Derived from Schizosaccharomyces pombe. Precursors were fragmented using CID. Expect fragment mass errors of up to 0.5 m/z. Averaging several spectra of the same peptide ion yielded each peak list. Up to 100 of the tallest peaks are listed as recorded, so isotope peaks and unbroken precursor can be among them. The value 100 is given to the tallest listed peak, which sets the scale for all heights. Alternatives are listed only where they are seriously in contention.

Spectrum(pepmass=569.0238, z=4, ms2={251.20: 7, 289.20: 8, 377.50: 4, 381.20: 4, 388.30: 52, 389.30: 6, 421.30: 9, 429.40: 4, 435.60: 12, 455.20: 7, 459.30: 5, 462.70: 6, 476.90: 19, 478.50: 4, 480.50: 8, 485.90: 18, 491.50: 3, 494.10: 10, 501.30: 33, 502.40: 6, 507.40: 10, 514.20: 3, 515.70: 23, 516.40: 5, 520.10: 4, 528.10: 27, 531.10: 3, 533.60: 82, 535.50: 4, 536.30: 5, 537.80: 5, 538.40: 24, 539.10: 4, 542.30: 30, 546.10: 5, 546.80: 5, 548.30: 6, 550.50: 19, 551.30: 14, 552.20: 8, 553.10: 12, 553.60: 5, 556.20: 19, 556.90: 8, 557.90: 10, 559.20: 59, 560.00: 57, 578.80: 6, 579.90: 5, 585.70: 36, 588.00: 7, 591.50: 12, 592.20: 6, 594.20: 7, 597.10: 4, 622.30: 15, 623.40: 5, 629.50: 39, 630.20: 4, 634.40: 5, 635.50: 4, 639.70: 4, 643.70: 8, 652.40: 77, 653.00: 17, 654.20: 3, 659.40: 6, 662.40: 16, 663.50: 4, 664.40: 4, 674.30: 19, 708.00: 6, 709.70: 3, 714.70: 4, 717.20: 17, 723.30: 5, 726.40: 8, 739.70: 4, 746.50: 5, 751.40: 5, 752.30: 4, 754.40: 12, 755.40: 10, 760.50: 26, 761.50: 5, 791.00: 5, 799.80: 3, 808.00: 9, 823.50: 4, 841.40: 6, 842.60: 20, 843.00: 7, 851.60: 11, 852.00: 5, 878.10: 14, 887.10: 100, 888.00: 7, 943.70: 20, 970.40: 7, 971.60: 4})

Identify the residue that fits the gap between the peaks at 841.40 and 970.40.
The residue mass of glutamate (E) is 129.04, which matches the gap of 129.00.

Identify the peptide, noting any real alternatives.
  NHELPYSEWSAHYSALVNR (0.99)

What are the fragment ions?
289.20: y2; 388.30: y3; 501.30: y4; 659.40: y6; 515.70: y9++; 559.20: y10++; 652.40: y11++; 435.60: y11+++; 760.50: y13++; 381.20: b3; 494.10: b4; 754.40: b6; 841.40: b7; 421.30: b7++; 970.40: b8; 485.90: b8++; 622.30: b10++; 808.00: b13++; 851.60: b14++; 887.10: b15++; 943.70: b16++; 629.50: b16+++; 878.10: b15-H2O++; 717.20: y12++ or b12-H2O++; 389.30: y3 isotope; 502.40: y4 isotope; 971.60: b8 isotope

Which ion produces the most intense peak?
The peak at m/z 887.10 is b15++: the first 15 residues (NHELPYSEWSAHYSA), charge 2+.